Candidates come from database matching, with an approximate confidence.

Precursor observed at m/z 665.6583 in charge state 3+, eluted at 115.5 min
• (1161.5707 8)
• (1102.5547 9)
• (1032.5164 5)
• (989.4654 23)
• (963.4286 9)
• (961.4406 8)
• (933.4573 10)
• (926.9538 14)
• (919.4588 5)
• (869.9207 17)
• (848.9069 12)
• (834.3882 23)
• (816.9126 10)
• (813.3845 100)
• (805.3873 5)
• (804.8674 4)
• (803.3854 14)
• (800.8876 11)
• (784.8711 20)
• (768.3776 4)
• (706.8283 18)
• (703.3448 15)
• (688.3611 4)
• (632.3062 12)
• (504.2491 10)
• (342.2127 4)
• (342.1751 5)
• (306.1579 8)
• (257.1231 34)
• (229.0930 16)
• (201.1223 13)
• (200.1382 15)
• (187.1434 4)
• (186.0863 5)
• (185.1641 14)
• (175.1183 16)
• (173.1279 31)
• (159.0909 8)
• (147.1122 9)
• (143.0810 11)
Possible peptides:
#1 EYRLEEITPQSIDDMR - medium
Marked peaks: y1 at 175.1183 | y2 at 306.1579 | b7 at 933.4573 | y8 at 961.4406

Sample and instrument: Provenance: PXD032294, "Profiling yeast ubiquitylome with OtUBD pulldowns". Species of origin: Saccharomyces cerevisiae. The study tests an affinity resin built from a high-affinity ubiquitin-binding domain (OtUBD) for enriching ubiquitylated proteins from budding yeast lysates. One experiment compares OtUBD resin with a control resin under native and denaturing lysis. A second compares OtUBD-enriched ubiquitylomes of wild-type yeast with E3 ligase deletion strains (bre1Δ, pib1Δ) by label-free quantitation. Sample details: material: whole cell lysate, affinity pulldown eluate; medium: YPD; time: mid-exponential phase. Proteolysis was carried out with trypsin. MS/MS acquired on Q Exactive.